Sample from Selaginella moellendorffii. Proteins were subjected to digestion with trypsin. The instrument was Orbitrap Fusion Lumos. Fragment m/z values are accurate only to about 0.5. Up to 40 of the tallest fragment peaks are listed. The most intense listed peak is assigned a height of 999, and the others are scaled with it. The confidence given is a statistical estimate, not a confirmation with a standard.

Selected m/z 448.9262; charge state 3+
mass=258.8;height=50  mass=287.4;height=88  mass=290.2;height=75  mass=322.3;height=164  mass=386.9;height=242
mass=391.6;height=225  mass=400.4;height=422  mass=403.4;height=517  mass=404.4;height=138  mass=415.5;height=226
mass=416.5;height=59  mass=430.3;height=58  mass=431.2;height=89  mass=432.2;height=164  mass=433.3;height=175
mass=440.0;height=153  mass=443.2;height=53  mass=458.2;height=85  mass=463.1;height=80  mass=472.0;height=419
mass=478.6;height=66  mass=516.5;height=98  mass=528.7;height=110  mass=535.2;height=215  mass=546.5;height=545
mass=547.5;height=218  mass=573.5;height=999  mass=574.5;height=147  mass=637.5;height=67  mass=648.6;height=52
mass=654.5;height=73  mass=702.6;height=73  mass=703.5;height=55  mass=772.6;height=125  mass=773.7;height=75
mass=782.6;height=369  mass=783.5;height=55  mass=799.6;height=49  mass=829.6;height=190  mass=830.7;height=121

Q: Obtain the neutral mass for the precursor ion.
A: The expression (m/z − 1.00728) × 3 evaluates to 1343.757 Da.

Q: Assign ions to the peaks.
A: 290.2 y2 +DR | 403.4 y3 +L | 516.5 y4 +I | 258.8 y4++ | 573.5 y5 +G | 287.4 y5++ | 702.6 y6 +E | 799.6 y7 +P | 400.4 y7++ | 433.3 b3 +RIY | 546.5 b4 +L | 322.3 b5++ +P | 772.6 b6 +E | 386.9 b6++ | 829.6 b7 +G | 415.5 b7++ | 472.0 b8++ +I | 528.7 b9++ +L | 443.2 precursor-H2O+++ | 404.4 y3 13C | 547.5 b4 13C | 574.5 y5 13C | 773.7 b6 13C | 830.7 b7 13C

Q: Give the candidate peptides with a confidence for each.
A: RIYLPEGILDR
ID confidence: 0.99

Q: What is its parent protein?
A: Chlorophyll a-b binding protein, chloroplastic (Lhcb5-1, D8S9D6), residues 64 to 74.

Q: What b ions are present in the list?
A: b3, b4, b5, b6, b7, b8 and b9.

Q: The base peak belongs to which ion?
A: Assignment for m/z 573.5: y5, i.e. the last 5 residues (GILDR), charge 1+.

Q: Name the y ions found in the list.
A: y2, y3, y4, y5, y6 and y7.